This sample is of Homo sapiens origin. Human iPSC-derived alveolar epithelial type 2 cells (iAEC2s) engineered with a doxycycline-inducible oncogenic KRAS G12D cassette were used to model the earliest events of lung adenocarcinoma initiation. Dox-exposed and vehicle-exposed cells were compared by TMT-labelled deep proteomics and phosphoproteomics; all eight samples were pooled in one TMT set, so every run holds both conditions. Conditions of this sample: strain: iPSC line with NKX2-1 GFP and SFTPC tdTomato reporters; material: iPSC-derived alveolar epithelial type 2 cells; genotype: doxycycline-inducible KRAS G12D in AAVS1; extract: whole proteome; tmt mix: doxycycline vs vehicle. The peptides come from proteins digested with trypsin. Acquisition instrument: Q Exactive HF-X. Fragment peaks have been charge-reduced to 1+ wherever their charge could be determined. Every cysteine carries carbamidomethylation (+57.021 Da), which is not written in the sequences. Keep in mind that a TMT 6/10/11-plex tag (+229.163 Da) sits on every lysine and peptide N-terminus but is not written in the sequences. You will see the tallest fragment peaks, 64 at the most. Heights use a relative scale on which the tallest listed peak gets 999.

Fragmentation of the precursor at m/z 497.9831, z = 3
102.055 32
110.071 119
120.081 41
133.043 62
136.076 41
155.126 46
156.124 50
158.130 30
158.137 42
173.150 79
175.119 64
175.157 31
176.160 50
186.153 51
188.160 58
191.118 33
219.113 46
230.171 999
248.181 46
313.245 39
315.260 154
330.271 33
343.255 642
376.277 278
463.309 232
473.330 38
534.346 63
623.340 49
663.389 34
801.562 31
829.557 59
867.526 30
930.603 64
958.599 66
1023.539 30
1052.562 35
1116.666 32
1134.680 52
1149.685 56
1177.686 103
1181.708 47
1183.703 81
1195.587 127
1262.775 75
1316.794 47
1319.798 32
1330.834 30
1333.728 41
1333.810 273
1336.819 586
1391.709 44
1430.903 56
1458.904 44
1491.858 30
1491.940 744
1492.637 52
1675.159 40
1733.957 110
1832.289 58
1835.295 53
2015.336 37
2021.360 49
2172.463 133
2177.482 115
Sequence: LKEEASK, probability 98%
Modified residues: only the fixed ones
Elemental formula: C58[13C]12H121N12[15N]3O19
Monoisotopic mass: 1490.9277 Da
Matched intensity: 50%
Backbone bonds with an ion: 5 of 6
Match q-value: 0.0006
Peak labels: 102.055 (immonium E); 230.171 (intact tag); 315.260 (a1); 343.255 (b1); 376.277 (y1); 463.309 (y2); 534.346 (y3); 663.389 (y4); 801.562 (a3); 829.557 (b3); 930.603 (a4); 958.599 (b4); 1116.666 (b6); 1149.685 (y6); 1491.940 (parent)